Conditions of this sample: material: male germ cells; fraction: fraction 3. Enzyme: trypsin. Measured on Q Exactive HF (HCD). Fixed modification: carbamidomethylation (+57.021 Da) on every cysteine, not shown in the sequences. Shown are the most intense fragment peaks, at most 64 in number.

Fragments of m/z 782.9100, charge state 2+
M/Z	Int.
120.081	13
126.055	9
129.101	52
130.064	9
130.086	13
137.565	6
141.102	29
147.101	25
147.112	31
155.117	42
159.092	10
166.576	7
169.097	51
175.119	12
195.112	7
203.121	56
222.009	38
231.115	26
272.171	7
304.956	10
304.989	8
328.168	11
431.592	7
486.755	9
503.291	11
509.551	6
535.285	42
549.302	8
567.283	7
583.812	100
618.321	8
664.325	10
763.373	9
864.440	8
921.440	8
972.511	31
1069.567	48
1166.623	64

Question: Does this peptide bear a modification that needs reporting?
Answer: Yes. Reportable: deamidation on N10.

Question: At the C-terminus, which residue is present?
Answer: Lysine (K)

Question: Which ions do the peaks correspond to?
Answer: y1 +K at 147.11; y4 +AWV at 503.29; y5 +N(+0.98) at 618.32; y8 +PKE at 972.51; y8^2+ at 486.76; y9 +P at 1069.57; y9^2+ at 535.29; y10 +P at 1166.62; y10^2+ at 583.81; b2 +VM at 231.12; b3 +P at 328.17; b11^2+ at 567.28; y1-H2O at 129.10; y1-NH3 at 130.09; a2 at 203.12; int PA-CO at 141.10; int PA at 169.10; int PP at 195.11; int PPPKE at 549.30; int PPPKEN(+0.98) at 664.33; immonium W at 159.09

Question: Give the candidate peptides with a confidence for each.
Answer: VMPAPPPKEN(+0.98)AWVK
Posterior probability: 0.95